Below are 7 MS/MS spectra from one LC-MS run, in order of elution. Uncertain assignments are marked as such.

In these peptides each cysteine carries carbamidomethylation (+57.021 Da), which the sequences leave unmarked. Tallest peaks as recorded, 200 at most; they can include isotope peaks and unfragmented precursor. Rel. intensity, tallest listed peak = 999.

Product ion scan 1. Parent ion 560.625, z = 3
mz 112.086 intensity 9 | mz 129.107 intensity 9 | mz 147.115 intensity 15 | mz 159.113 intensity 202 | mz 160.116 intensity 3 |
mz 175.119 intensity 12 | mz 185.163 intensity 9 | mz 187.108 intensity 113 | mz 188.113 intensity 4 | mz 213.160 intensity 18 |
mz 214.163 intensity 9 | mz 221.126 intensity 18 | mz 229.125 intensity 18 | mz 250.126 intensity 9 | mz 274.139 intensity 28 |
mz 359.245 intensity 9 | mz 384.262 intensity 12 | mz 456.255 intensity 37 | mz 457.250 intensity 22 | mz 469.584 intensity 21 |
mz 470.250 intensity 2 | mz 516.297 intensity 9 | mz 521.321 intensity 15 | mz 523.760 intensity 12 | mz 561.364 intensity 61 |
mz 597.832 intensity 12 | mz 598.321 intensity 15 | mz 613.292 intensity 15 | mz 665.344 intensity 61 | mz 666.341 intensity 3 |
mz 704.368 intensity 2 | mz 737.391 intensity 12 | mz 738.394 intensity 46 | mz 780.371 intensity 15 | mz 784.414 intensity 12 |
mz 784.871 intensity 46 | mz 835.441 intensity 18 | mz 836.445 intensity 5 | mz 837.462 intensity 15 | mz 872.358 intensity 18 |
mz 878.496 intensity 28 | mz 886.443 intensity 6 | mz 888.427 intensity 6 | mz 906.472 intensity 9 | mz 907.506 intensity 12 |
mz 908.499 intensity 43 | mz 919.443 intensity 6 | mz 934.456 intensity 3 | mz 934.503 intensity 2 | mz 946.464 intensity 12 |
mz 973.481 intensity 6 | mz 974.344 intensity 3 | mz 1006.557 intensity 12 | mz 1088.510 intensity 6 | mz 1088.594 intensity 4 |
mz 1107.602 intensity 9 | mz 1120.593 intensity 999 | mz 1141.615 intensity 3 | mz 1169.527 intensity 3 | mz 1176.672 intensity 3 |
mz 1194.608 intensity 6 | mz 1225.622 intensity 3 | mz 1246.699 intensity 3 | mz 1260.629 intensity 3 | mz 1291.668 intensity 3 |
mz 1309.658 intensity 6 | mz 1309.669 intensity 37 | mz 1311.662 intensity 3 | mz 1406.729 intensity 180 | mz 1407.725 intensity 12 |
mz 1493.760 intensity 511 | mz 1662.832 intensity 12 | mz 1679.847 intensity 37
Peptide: SVSPDSTKLEDRFAK, 99%
Formula: C72H118N20O26
Calculated monoisotopic mass: 1678.8526 Da
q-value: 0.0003
Stretches of unproven order: S1-V2, K8-D11, R12-A14
Fragment matches:
112.09 → immonium R-NH3
147.12 → y1+
159.11 → a2+
160.12 → a2+ M+1
187.11 → b2+
188.11 → b2+ M+1
274.14 → b3+
469.58 → y12+++
521.32 → y4+
597.83 → y10++
1006.56 → y8+
1107.60 → y9+
1291.67 → y11-H2O+
1309.67 → y11+
1406.73 → y12+
1407.73 → y12+ M+1
1493.76 → y13+

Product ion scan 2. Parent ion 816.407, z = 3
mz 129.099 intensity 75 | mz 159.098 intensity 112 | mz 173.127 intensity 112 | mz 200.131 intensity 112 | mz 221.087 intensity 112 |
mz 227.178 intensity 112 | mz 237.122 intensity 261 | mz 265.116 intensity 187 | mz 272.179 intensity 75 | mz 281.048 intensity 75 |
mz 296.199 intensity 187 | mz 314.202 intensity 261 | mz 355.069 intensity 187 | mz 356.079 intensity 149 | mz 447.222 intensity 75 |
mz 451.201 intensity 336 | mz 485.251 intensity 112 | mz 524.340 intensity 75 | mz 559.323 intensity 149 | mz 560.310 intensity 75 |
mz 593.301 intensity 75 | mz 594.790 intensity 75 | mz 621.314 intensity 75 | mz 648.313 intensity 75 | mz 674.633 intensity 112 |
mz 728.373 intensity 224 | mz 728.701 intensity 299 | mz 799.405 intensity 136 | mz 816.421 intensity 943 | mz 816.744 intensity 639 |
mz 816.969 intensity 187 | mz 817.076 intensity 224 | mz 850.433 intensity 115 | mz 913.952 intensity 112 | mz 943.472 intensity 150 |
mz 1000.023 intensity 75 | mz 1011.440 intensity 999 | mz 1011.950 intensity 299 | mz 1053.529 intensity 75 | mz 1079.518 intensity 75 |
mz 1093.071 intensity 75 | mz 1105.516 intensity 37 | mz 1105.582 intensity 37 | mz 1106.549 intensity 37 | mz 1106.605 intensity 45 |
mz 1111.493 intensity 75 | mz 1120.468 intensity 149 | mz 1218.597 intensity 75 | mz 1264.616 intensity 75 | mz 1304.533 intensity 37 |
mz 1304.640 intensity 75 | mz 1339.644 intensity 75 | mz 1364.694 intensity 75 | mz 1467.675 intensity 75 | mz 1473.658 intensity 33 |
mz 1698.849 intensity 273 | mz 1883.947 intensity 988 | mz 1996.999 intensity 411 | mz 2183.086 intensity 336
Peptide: TYWLGQTPDRPSKGWDAALER, 90%
Formula: C110H163N31O33
Calculated monoisotopic mass: 2446.2030 Da
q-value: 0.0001
Stretches of unproven order: T1-Y2, P8-R10, P11-D16, A17-R21
Fragment matches:
237.12 → a2+
265.12 → b2+
451.20 → b3+
485.25 → internal-WLGQ
559.32 → y5+
621.31 → b5+
728.37 → y19+++
728.70 → y19+++ M+1
799.41 → y14++
913.95 → y16++
1218.60 → b10+
1698.85 → y15+
1883.95 → y17+
1997.00 → y18+
2183.09 → y19+

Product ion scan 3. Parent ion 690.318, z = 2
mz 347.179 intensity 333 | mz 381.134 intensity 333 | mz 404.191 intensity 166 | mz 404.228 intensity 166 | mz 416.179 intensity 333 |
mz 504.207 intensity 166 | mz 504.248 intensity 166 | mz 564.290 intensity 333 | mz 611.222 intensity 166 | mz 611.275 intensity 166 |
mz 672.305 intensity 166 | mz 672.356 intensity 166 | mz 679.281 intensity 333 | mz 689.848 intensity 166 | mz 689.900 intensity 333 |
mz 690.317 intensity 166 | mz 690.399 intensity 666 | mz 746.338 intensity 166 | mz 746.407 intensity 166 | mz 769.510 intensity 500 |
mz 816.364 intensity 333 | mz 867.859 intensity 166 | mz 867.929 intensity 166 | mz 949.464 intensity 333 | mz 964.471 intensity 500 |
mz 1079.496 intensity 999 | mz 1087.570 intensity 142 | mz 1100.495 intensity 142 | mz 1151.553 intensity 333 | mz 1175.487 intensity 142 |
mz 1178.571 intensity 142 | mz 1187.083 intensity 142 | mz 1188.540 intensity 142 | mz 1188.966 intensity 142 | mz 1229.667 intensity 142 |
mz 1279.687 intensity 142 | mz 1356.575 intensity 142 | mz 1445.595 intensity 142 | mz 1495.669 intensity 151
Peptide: SNVDVDWFNQR, 90%
Formula: C60H86N18O20
Calculated monoisotopic mass: 1378.6266 Da
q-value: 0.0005
Stretches of unproven order: S1-N2, V5-W7, F8-R11
Fragment matches:
416.18 → b4+
564.29 → y4+
816.36 → b7+
964.47 → y7+
1079.50 → y8+
1178.57 → y9+

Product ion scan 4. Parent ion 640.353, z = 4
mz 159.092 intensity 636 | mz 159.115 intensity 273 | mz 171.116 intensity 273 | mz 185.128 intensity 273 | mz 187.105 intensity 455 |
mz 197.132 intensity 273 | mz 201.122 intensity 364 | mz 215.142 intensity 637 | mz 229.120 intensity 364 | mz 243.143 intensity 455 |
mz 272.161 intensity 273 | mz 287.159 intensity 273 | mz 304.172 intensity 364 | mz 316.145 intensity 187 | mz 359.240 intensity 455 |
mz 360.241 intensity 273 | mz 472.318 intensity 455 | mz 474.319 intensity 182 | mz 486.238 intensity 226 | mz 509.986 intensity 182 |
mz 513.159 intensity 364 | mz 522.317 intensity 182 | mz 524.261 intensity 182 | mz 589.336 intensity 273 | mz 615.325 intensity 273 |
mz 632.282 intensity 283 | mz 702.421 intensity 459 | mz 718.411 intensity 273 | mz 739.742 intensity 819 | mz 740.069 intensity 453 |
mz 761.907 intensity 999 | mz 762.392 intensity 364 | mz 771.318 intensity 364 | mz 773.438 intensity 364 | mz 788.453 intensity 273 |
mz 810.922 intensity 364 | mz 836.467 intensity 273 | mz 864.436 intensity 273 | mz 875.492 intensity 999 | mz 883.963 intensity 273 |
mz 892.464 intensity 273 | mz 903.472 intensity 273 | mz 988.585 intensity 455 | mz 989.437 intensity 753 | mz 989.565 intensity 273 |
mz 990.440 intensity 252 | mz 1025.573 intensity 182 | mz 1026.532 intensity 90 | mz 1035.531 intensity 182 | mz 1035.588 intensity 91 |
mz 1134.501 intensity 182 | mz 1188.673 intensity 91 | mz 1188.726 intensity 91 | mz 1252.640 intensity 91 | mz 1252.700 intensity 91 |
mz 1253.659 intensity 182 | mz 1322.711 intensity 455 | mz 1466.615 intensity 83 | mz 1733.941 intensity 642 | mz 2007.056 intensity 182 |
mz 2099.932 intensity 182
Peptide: EIVPLLQHESSHSILSTSQLLAR, 90%
Formula: C112H188N32O36
Calculated monoisotopic mass: 2557.3864 Da
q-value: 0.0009
Stretches of unproven order: E1-V3, P4-L5, L6-H12, S13-I14, T17-Q19, L21-R23
Fragment matches:
215.14 → a2+
359.24 → y3+
472.32 → y4+
739.74 → y20+++
788.45 → y7+
875.49 → y8+
988.59 → y9+
1035.53 → b19-NH3++
1188.67 → y11+
2007.06 → y18+

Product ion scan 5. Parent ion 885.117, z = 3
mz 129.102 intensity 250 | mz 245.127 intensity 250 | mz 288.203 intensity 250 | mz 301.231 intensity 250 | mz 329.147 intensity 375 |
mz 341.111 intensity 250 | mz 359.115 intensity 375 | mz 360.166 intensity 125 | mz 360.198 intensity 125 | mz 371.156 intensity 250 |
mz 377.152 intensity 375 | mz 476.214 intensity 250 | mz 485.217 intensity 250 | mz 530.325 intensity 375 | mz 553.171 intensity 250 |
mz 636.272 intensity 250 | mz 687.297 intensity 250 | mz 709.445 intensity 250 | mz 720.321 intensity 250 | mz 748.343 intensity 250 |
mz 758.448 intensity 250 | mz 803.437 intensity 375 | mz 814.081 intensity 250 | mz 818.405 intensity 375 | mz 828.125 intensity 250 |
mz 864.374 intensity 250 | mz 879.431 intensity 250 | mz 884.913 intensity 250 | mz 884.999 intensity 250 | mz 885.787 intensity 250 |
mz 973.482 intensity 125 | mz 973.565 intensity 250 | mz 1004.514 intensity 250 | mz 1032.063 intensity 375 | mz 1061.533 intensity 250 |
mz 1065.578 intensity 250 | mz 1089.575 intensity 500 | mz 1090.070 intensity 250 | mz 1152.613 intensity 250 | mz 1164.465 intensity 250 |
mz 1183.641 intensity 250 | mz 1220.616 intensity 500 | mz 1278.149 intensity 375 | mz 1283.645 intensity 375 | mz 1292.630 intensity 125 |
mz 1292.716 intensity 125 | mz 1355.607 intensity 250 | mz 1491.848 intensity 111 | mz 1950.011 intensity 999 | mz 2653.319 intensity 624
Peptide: VNDFDLSQEDFKEISKLDIELR, 90%
Formula: C117H185N29O41
Calculated monoisotopic mass: 2652.3283 Da
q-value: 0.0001
Stretches of unproven order: V1-N2, S7-E9, D10-I14, S15-K16, L17-D18, I19-E20, L21-R22
Fragment matches:
288.20 → y2+
329.15 → b3+
476.21 → b4+
530.33 → y4+
687.30 → b6-NH3+
758.45 → y6+
803.44 → y13++
814.08 → y20+++
879.43 → p-NH3+++
973.57 → y8+
1032.06 → y17++
1089.58 → y18++
1090.07 → y18++ M+1
1220.62 → y20++
1950.01 → y16+
2653.32 → p+

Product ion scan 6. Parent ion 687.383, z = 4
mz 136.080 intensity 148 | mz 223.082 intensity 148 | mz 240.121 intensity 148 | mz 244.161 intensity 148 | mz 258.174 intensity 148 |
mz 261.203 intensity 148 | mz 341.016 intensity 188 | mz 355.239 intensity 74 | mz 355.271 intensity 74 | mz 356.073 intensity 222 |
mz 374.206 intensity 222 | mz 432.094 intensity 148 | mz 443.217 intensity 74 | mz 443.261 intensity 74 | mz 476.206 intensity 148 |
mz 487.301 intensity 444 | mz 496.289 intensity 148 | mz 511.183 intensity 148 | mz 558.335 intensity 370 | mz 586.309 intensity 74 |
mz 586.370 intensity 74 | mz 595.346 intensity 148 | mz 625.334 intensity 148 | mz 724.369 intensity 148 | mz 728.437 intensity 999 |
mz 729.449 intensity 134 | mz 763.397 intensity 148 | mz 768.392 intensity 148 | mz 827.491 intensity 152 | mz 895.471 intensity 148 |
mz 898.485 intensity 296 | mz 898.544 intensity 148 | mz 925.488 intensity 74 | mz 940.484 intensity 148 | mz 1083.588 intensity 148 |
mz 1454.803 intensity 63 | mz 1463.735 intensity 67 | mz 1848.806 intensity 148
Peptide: LDVPGIEVTTGPLGQGISNAVGLALAQR, 60%; another sequence or form, 40%
Fragment matches:
487.30 → y4+
558.34 → y5+
595.35 → b6+
728.44 → y7+
898.54 → y9+
1454.80 → y15+

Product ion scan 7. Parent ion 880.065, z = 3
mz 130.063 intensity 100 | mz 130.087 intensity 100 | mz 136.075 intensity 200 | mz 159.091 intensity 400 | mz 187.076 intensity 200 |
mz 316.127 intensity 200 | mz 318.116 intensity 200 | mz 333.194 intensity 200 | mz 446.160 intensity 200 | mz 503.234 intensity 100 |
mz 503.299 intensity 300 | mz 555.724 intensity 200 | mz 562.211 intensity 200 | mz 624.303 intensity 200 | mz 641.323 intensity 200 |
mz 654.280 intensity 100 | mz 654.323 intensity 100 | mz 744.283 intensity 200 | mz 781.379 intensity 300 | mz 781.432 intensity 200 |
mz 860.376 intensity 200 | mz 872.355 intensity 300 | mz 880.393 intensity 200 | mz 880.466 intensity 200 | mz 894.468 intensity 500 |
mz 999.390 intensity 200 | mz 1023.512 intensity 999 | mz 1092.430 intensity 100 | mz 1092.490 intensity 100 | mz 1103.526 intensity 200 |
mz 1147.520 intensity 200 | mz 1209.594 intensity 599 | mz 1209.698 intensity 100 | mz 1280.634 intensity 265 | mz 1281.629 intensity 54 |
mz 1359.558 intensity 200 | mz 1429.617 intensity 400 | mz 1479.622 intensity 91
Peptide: ATYYGLEDMADQAWEIYDGIWK, 90%
Formula: C122H168N26O38S
Calculated monoisotopic mass: 2637.1734 Da
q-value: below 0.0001
Stretches of unproven order: A1-Q12, Y17-D18, G19-I20, W21-K22
Fragment matches:
130.09 → y1-NH3+
136.08 → immonium Y
159.09 → immonium W
316.13 → internal-WE
333.19 → y2+
503.30 → y4+
781.38 → y6+
894.47 → y7+
1023.51 → y8+
1209.59 → y9+
1280.63 → y10+
1281.63 → y10+ M+1
1429.62 → b13+

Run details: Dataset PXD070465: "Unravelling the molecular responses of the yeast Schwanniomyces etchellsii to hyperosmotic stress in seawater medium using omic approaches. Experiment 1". Cells lysed, protein cleaned on 1D SDS-PAGE gel, trypsin digestion; nanoLC C18, 45 min gradient, TripleTOF 6600plus in SWATH mode, spectral library from gel slices. Sample conditions: organism: Schwanniomyces etchellsii; strain: CECT 11406; material: yeast cells. Proteins were cut into peptides with trypsin. Acquired on TripleTOF 6600+.